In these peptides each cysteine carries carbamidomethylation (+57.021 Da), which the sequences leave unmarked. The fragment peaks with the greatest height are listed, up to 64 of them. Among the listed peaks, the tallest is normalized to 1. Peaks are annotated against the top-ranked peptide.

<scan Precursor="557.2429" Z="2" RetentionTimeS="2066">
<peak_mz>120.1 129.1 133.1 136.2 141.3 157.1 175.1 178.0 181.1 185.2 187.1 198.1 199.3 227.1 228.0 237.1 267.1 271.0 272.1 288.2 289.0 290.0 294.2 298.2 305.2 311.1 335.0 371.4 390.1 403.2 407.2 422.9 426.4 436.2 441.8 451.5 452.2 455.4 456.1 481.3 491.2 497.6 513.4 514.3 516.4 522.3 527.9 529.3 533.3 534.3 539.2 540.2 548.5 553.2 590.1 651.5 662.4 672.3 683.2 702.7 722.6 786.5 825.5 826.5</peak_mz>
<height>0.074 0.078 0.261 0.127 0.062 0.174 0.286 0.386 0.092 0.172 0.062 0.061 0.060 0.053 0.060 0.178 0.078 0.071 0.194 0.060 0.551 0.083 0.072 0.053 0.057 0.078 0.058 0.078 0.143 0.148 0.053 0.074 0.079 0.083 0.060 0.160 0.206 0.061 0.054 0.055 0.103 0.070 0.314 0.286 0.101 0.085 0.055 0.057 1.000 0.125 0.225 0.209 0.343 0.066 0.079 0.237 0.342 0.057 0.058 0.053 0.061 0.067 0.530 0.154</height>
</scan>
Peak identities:
ion	m/z
F immonium	120.1
a1	133.1
Y immonium	136.2
y1-H2O	157.1
y1	175.1
b2-H2O	271.0
b2-NH3	272.1
b2 or y2	289.0
y3	436.2
b3	452.2
y4	533.3
y4+i	534.3
precursor-H2O^2	548.5
y5	662.4
y6	825.5
y6+i	826.5
Putative peptide: CQYEPFNR (high)
Modified residues: only the fixed ones; Calculated mass: 1112.4709 Da; Precursor error: +0.3 ppm; Intensity explained: 48%; Bonds covered: 5 of 7; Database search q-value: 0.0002; Precursor neutral mass: 1112.471 Da; Residues the ladder does not order: C1-Q2, F6-N7

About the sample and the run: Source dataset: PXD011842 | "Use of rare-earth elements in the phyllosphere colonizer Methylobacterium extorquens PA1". Organism of origin: Methylorubrum extorquens PA1. Recorded for this sample: strain: PA1; material: bacterial cells; setting: in planta (Arabidopsis thaliana phyllosphere). For digestion, trypsin was used. Instrument: Orbitrap Fusion (fragmentation by HCD). Fragment tolerance: 0.5 m/z.